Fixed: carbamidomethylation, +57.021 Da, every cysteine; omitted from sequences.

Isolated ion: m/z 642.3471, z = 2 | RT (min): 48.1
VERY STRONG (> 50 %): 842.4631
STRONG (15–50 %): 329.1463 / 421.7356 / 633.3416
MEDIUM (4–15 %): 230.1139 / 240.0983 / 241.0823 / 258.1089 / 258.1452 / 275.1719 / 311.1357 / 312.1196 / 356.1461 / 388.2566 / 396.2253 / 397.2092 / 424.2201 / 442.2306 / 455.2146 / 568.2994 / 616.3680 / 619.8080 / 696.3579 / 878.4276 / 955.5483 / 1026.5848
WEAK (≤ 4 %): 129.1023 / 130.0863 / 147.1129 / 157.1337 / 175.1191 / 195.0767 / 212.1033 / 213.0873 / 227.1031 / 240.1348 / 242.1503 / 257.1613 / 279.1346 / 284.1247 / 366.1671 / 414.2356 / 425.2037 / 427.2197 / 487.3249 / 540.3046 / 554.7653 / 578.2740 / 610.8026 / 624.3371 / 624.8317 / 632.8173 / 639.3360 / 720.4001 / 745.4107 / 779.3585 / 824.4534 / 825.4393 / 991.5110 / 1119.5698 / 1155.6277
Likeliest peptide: QEAIPEEVIQK, 99%
Formula: C56H94N14O20; Monoisotopic mass: 1282.6769 Da; Precursor mass error: +2.2 ppm; Bonds covered: 10 of 10; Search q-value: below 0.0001; Neutral mass: 1282.680 Da
Peaks accounted for: 129.1023: y1-18 | 130.0863: y1-17 | 147.1129: y1 | 227.1031: PE internal | 230.1139: a2 | 240.0983: b2-18 | 241.0823: b2-17 | 242.1503: IQ internal | 257.1613: y2-18 | 258.1089: b2 | 258.1452: y2-17 | 275.1719: y2 | 311.1357: b3-18 | 312.1196: b3-17 | 329.1463: b3 | 356.1461: PEE internal | 388.2566: y3 | 414.2356: a4 | 421.7356: y7^2+ | 424.2201: b4-18 | 425.2037: b4-17 | 442.2306: b4 | 455.2146: PEEV internal | 487.3249: y4 | 568.2994: PEEVI internal | 616.3680: y5 | 633.3416: prec-18^2+ | 696.3579: PEEVIQ internal | 745.4107: y6 | 779.3585: b7-18 | 824.4534: y7-18 | 825.4393: y7-17 | 842.4631: y7 | 878.4276: b8-18 | 955.5483: y8 | 991.5110: b9-18 | 1026.5848: y9 | 1119.5698: b10-18 | 1155.6277: y10

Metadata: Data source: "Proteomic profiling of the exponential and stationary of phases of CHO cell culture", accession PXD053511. Species sampled: Cricetulus griseus. Recorded for this sample: strain: CHO-K1GS (non-antibody producing); material: cell pellet; medium: CD FortiCHO with 4 mM L-glutamine; treatment: cycloheximide before harvest; dose: 100 µg/ml for 5 min; time: 96 h (exponential phase). Digestion of the proteins employed trypsin. Data were collected with HCD fragmentation on Orbitrap Eclipse.